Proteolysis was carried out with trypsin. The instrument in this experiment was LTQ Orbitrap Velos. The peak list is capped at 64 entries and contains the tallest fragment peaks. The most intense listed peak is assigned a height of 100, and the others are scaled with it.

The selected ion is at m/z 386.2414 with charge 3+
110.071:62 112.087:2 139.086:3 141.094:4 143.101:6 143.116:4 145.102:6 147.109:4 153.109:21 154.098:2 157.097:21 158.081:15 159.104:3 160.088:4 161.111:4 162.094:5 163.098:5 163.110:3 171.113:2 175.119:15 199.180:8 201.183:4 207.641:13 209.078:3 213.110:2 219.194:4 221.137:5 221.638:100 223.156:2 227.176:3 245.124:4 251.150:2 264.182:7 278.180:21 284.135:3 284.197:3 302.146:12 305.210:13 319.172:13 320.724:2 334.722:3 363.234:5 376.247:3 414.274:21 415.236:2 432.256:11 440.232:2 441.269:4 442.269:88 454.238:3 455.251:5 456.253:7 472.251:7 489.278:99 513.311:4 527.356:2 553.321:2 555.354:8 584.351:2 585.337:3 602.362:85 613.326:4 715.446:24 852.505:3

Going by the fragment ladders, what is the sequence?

A neutral mass of 1155.702 Da follows from the precursor at m/z 386.2414 with charge 3+.

y fragments, read from the C-terminus, starting with one water and one proton (19.018):
y1 175.119: +156.101 = R
y3 319.172: +144.053 = perhaps G + S (order unknown)
y4 432.256: +113.084 = L/I
y5 489.278: +57.022 = G
y6 602.362: +113.084 = L/I
y7 715.446: +113.084 = L/I
Between the last y ion and the whole peptide (MH+): 441.26 = H with the terminal +304.21

Starting from a proton (1.007), the b series reads from the N-terminus:
b1 442.269: +441.262 = H with the terminal +304.21
b2 555.354: +113.085 = L/I

These singly charged ions give only part of the sequence: (+304.21)-HLLGL<gap 144.053>R. L stands for leucine or isoleucine, which have the same mass.

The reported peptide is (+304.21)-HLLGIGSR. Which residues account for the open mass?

144.053 = GS (calculated 144.053)
Its calculated mass is 1155.703 Da, and the precursor gives 1155.702.

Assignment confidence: near certain
Matched peaks: 110.071 immonium H, 112.087 immonium R-NH3, 143.116 internal LG-CO, 160.088 y3^2, 171.113 internal LG, 175.119 y1, 199.180 internal LL-CO, 221.638 b1^2, 227.176 internal LL, 245.124 y2-NH3, 278.180 b2^2, 284.197 internal LLG, 302.146 y3-NH3, 305.210 cleaved tag, 319.172 y3, 334.722 b3^2, 363.234 b4^2, 414.274 a1, 432.256 y4, 442.269 b1, 472.251 y5-NH3, 489.278 y5, 527.356 a2, 555.354 b2, 584.351 y6-H2O, 585.337 y6-NH3, 602.362 y6, 715.446 y7